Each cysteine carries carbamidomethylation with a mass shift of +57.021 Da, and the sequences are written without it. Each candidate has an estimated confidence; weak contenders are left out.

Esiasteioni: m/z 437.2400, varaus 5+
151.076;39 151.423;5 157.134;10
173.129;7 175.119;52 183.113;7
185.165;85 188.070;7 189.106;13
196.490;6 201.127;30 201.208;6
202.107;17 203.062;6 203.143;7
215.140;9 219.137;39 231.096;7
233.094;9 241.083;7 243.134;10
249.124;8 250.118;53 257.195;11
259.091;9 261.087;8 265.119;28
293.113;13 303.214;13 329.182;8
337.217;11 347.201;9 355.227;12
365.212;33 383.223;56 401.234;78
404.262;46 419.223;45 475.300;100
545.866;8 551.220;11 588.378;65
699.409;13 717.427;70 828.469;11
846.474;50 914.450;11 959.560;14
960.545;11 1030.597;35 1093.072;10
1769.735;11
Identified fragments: [(475.300, "y(4)"), (185.165, "a(2)"), (717.427, "y(6)"), (588.378, "y(5)"), (175.119, "y(1)"), (846.474, "y(7)"), (404.262, "y(3)"), (1030.597, "y(9)"), (265.119, "internal YE-CO"), (959.560, "y(8)"), (303.214, "y(2)"), (293.113, "internal YE"), (699.409, "y(6)-H2O"), (243.134, "internal LE"), (259.091, "internal EE"), (215.140, "internal LE-CO"), (241.083, "internal EE-H2O"), (231.096, "internal EE-CO")]
Best match: VIN[Deamidated]YEEFKKALEELATKR (strong, 95%)
Modified residues: deamidation on N3
Elemental formula: C99H160N24O31
Precursor mass error: -2.1 ppm
Bonds covered: 9 of 17
Protein's organism: Homo sapiens
Observed mass: 2181.164 Da
Stretches of unproven order: V1-K9

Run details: Species: Homo sapiens. Sample details: material: colon mucosa biopsy (sigmoid); clinical group: ulcerative colitis (non-inflamed tissue); method: nanoLC C18, Q Exactive Plus, positive DDA, label-free. Digest: trypsin. Fragment ions were generated by HCD.